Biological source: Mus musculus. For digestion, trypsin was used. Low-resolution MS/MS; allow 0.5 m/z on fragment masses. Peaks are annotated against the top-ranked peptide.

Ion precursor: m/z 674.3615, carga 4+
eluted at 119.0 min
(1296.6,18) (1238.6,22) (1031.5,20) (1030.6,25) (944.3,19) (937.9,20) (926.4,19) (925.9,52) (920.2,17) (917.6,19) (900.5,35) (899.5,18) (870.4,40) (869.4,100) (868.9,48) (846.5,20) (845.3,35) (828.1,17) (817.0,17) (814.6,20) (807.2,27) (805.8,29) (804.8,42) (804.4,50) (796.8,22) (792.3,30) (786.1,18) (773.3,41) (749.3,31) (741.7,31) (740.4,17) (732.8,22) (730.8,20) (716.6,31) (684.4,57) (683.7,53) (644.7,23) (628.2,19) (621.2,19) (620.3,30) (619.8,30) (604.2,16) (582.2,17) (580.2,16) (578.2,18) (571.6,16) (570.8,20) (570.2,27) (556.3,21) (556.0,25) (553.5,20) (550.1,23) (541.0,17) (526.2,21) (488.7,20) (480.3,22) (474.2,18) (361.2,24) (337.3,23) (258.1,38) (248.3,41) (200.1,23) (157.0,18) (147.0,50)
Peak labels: 147.0 y1; 248.3 y2; 361.2 y3; 474.2 y4; 716.6 y6; 845.3 y7; 556.0 y14^3; 258.1 b3; 899.5 b8; 1030.6 b9; 1238.6 b11; 619.8 b11^2; 683.7 b12^2; 740.4 b13^2; 804.4 b14^2; 869.4 b15^2; 925.9 b16^2; 846.5 y7 isotope; 1031.5 b9 isotope
Assignment: SGLLQRDEMHAQLQELENKILTK
Posterior probability: 0.99
Monoisotopic mass: 2693.4170 Da; Error: -0.1 ppm; Explained intensity: 38%; Bond coverage: 14 of 22; Precursor neutral mass: 2693.417 Da